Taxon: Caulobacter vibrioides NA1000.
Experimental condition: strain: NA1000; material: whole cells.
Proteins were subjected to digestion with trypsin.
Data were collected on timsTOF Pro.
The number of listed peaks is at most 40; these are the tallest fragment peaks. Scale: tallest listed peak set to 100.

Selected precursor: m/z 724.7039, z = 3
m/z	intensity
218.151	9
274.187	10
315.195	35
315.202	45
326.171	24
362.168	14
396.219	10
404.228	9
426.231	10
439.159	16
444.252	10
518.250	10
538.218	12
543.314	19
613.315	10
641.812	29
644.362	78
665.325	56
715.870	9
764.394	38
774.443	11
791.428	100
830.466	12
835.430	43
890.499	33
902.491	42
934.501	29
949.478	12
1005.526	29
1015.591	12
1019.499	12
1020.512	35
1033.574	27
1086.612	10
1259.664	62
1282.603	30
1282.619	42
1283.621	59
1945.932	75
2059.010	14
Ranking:
#1 LLDEGHVGGAAFDVFTVEPAK (prob. 0.98)
Modified residues: none; Molecular formula: C99H150N24O31; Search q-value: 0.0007; Protein: D-3-phosphoglycerate dehydrogenase (CCNA_03322, A0A0H3CCT7); Residues: 245-265; Species: Caulobacter vibrioides; Neutral mass: 2171.090 Da
Annotation: 218.151 y2 | 315.202 y3 | 326.171 int. VEP | 396.219 y7²⁺ | 426.231 y4-H2O | 439.159 int. DEGH | 543.314 y5 | 641.812 b13²⁺ | 644.362 y6 | 665.325 b6 | 764.394 b7 | 791.428 y7 | 890.499 y8 | 949.478 b10 | 1005.526 y9 | 1020.512 b11 | 1282.603 b13 | 1945.932 y19 | 2059.010 y20
Likely interfering peptide: STPEVVAVFDEVR, 2+, precursor 724.38. Ions: 274.187 y2 | 835.430 y7 | 934.501 y8 | 1033.574 y9 | 1259.664 y11